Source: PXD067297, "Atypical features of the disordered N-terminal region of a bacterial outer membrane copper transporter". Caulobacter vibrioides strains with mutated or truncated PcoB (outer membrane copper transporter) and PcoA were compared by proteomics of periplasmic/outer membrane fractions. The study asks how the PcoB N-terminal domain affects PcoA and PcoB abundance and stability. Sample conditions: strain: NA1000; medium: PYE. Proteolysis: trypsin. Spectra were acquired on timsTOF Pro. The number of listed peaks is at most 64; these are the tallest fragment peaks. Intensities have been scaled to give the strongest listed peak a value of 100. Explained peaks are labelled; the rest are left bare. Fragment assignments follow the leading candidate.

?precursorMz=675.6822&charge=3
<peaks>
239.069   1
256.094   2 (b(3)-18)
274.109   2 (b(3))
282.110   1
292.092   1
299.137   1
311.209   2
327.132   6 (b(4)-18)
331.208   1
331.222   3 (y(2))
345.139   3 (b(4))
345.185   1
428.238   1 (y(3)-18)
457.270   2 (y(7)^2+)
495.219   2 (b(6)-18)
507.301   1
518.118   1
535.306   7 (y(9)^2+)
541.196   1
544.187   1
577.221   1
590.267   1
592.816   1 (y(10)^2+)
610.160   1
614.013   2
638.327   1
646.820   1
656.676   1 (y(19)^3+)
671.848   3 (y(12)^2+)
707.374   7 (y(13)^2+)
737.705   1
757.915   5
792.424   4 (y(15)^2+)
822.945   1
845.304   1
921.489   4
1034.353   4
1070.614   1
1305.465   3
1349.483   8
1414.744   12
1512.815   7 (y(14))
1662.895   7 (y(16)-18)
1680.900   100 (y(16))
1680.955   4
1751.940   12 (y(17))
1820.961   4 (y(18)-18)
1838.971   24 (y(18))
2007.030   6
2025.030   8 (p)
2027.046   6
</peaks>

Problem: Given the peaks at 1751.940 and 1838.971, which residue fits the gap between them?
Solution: Observed 87.031, residue mass 87.032, matched to serine (S).

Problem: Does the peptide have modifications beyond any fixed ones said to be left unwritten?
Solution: Yes, it bears deamidation on N18.

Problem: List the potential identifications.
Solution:
1. GESAPAVATGDGVKEPLN(deam)RR (prob. 0.85)